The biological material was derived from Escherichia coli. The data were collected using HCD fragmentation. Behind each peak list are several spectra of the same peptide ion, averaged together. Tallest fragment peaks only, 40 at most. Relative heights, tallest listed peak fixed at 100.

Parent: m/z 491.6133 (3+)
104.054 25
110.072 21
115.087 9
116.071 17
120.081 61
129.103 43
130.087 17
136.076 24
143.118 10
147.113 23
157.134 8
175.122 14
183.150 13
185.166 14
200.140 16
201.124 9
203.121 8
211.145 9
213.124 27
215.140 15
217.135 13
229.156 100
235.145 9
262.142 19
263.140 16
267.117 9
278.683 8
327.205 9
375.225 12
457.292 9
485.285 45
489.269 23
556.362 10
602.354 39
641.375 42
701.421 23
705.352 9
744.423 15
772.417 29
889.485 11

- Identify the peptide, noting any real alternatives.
    IRSQVGMVLNLDK (very high)

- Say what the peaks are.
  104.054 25 M immonium
110.072 21 ?
115.087 9 ?
116.071 17 ?
120.081 61 ?
129.103 43 y1-H2O
130.087 17 y1-NH3
136.076 24 ?
143.118 10 ?
147.113 23 y1
157.134 8 ?
175.122 14 ?
183.150 13 ?
185.166 14 ?
200.140 16 ?
201.124 9 ?
203.121 8 ?
211.145 9 ?
213.124 27 ?
215.140 15 ?
217.135 13 ?
229.156 100 ?
235.145 9 ?
262.142 19 y2
263.140 16 ?
267.117 9 ?
278.683 8 ?
327.205 9 int. VLN
375.225 12 y3
457.292 9 a4
485.285 45 b4
489.269 23 y4
556.362 10 ?
602.354 39 y5
641.375 42 b6
701.421 23 y6
705.352 9 ?
744.423 15 a7
772.417 29 b7
889.485 11 y8

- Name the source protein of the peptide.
  Respiratory nitrate reductase 2 beta chain (narY, P19318), residues 3 to 15 (shared; other genes: 1).

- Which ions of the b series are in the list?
  b4, b6 and b7.